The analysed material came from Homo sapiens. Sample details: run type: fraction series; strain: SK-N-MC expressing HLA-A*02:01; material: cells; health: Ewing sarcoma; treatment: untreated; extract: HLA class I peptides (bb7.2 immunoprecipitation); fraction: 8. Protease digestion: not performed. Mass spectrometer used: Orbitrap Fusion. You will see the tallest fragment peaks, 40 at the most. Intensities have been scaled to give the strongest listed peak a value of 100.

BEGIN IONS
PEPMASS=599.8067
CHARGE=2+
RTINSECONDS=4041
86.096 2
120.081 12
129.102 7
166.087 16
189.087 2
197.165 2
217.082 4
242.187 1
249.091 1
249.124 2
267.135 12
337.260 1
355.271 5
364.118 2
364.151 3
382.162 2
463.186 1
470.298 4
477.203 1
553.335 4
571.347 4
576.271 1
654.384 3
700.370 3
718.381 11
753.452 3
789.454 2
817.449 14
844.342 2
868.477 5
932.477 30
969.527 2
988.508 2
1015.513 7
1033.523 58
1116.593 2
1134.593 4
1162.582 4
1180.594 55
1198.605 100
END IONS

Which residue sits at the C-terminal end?
F = phenylalanine.

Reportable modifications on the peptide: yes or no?
Yes, namely oxidation on M6.

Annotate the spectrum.
166.087 is y1, 267.135 is y2, 382.162 is y3, 844.342 is y7, 242.187 is b2, 355.271 is b3, 470.298 is b4, 571.347 is b5, 718.381 is b6, 817.449 is b7, 932.477 is b8, 1033.523 is b9, 249.124 is y2-H2O, 364.151 is y3-H2O, 337.260 is b3-H2O, 553.335 is b5-H2O, 654.384 is b6-CH4SO, 700.370 is b6-H2O, 753.452 is b7-CH4SO, 868.477 is b8-CH4SO, 969.527 is b9-CH4SO, 1015.513 is b9-H2O, 789.454 is a7, 1198.605 is parent, 189.087 is internal DT-CO, 217.082 is internal DT, 249.091 is internal TM[+15.9949], 364.118 is internal DTM[+15.9949], 463.186 is internal DTM[+15.9949]V, 477.203 is internal LDTM[+15.9949], 86.096 is imm L/I, 120.081 is imm F

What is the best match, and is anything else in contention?
KLLDTM[+15.9949]VDTF
Probability: 99%

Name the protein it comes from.
Polyamine-modulated factor 1 (PMF1, Q6P1K2), residues 36 to 45.

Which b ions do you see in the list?
b2, b3, b4, b5, b6, b7, b8 and b9.

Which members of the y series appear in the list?
y1, y2, y3 and y7.